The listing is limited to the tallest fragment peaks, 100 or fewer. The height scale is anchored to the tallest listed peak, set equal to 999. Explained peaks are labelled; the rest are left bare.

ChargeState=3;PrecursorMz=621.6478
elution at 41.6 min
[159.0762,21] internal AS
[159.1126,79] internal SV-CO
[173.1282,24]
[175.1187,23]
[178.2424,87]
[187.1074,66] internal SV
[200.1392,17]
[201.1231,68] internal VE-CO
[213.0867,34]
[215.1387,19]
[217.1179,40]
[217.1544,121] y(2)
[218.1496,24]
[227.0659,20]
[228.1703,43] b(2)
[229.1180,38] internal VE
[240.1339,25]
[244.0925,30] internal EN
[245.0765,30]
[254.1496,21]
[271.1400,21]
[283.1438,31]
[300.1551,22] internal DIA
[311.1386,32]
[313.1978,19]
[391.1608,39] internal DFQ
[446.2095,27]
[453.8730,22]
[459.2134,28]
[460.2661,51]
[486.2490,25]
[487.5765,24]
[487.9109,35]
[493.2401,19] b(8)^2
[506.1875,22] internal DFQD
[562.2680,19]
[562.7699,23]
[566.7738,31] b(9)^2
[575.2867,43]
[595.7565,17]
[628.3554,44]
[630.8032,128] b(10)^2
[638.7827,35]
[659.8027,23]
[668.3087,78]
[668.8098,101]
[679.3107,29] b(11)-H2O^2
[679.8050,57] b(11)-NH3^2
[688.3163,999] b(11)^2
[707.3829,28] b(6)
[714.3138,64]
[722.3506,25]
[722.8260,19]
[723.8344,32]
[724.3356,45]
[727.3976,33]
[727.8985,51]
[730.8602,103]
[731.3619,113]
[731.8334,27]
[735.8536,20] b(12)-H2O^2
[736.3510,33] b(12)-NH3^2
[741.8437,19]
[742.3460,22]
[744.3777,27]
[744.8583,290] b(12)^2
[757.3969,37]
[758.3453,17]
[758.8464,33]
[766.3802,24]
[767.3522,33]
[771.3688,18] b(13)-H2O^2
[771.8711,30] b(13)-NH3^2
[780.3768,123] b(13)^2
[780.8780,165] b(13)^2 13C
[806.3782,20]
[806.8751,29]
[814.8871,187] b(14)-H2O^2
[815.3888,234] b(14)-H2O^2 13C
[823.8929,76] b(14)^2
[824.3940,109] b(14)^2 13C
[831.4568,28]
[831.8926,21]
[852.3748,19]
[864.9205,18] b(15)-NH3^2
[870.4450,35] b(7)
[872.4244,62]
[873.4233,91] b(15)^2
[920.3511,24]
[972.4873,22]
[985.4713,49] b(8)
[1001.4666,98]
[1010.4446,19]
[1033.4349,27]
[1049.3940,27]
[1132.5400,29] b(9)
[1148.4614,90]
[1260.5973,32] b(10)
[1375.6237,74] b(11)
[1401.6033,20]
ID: VKVENHYDFQDIASVV, probability 99%
Mods: none
Chemical formula: C84H127N21O27
Matched intensity: 60%
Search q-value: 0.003
Measured neutral mass: 1861.922 Da
Order taken from the database: V1-K2, V3-H6

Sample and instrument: The sample was taken from Homo sapiens. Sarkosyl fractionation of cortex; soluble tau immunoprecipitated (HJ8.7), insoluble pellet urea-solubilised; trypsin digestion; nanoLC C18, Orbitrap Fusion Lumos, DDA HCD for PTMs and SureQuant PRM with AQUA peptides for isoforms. Conditions of this sample: material: post mortem brain cortex. Peptides were produced with trypsin as the protease. The spectra come from Orbitrap Fusion Lumos, and fragmentation was by HCD.